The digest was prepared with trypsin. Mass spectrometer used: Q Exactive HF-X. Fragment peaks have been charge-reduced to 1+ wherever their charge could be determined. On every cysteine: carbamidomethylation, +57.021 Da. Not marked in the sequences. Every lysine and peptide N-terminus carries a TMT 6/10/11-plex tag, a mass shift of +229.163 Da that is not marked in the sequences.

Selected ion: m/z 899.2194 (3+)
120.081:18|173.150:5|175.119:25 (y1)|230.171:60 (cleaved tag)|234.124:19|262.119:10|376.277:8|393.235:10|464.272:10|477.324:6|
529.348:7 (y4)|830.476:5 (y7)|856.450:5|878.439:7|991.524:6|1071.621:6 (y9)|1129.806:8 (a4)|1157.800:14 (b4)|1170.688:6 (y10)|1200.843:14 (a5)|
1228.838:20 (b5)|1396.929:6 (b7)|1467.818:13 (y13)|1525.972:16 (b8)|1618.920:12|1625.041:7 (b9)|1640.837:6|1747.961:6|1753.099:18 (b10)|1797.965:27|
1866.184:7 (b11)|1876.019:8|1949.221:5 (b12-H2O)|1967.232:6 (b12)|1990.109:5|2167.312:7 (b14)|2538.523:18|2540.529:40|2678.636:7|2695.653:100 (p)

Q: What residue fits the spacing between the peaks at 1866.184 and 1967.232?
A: With a residue mass of 101.048, threonine (T) matches the gap of 101.048.

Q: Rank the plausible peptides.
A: VKNKAPAEVQITAEQLLR
Chance of being right: 99%

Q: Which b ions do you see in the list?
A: b4, b5, b7, b8, b9, b10, b11, b12 and b14.

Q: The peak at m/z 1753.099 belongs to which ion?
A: Peak m/z 1753.099 -> b10: the first 10 residues (VKNKAPAEVQ), charge 1+.

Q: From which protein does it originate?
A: Crooked neck-like protein 1 (CRNKL1, Q9BZJ0), residues 179 to 196.

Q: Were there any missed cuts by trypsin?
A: Yes: after K2 and K4 (2 in all).